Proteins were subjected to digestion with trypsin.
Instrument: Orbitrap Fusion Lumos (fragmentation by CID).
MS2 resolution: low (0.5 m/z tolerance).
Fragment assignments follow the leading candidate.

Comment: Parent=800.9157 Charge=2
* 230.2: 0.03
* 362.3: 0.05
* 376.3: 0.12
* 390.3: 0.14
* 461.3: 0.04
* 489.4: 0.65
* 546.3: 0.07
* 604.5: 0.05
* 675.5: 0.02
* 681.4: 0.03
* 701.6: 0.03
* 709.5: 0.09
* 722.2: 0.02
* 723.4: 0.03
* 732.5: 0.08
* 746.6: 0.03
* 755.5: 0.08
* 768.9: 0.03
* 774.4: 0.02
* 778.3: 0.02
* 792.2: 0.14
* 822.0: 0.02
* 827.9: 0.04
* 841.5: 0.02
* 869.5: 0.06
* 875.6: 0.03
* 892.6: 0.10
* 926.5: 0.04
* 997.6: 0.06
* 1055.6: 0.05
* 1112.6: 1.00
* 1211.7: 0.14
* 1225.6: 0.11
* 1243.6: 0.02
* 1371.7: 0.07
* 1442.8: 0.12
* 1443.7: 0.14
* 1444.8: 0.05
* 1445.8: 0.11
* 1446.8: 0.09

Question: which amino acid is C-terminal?
Lysine, i.e. K.

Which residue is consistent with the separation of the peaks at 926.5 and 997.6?
The separation is 71.1, consistent with alanine (A) at residue mass 71.0.

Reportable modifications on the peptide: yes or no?
Yes. Present: a TMT 6/10/11-plex tag on the N-terminus, carbamidomethylation on C1, carbamidomethylation on C5 and a TMT 6/10/11-plex tag on K10.

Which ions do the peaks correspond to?
1112.6,y8
489.4,y2
1211.7,y9
792.2,precursor-H2O(2+)
390.3,b1
376.3,y1
1225.6,b9
892.6,y6
709.5,b4
732.5,y5
546.3,b3
997.6,b7
869.5,b5
604.5,y3
362.3,a1
1055.6,y7
461.3,a2
926.5,b6
681.4,a4
875.6,y6-NH3
841.5,a5
675.5,y4

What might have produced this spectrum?
[+229.1629]-C[+57.0215]VGYC[+57.0215]GADIK[+229.1629]
Conf.: confident, 99%

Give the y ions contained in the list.
y1, y2, y3, y4, y5, y6, y7, y8 and y9.

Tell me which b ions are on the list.
b1, b3, b4, b5, b6, b7 and b9.

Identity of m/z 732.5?
Assignment for m/z 732.5: y5, i.e. the last 5 residues (GADIK), charge 1+.

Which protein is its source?
ATPase family AAA domain-containing protein 2B (ATAD2B, Q9ULI0), residues 605 to 614 (not unique: other genes encoding it, 1).